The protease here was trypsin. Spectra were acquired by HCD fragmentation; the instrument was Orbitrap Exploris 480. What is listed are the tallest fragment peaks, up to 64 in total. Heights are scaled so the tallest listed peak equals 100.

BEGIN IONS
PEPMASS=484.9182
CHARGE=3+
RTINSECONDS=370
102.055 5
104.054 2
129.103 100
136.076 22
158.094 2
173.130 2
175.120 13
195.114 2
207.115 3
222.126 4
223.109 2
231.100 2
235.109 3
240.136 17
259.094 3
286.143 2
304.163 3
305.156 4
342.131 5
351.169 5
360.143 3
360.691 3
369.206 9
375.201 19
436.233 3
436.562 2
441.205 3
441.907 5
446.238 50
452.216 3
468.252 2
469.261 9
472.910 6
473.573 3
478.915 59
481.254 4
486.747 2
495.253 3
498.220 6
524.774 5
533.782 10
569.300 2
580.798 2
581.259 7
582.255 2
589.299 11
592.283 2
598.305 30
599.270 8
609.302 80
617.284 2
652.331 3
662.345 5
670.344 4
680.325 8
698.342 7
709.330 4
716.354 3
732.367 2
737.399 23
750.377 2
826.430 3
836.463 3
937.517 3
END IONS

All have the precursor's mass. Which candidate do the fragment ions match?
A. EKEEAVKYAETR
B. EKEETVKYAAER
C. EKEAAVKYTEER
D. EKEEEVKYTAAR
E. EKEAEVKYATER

Best fit: B

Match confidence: 0.99
Fragment assignments: y1 +R = 175.12, y2 +E = 304.16, y3 +A = 375.20, y4 +A = 446.24, y5 +Y = 609.30, y5^2+ = 305.16, y6 +K = 737.40, y6^2+ = 369.21, y7 +V = 836.46, y8 +T = 937.52, y8^2+ = 469.26, y9^2+ +E = 533.78, y10^2+ +E = 598.31, y11^3+ +K = 441.91, b5 = 617.28, b6 +V = 716.35, y1-17 = 158.09, y6-17^2+ = 360.69, y9-18^2+ = 524.77, y10-18^2+ = 589.30, b2-18 = 240.14, b4-18 = 498.22, b5-18 = 599.27, b6-18 = 698.34, b7-18 = 826.43, b8-18^2+ = 495.25, a1 = 102.06, prec-18^3+ = 478.92, int. YA-28 = 207.12, int. ET = 231.10, int. YA = 235.11, int. EE = 259.09, int. EET-18 = 342.13, int. EET = 360.14, immonium Y = 136.08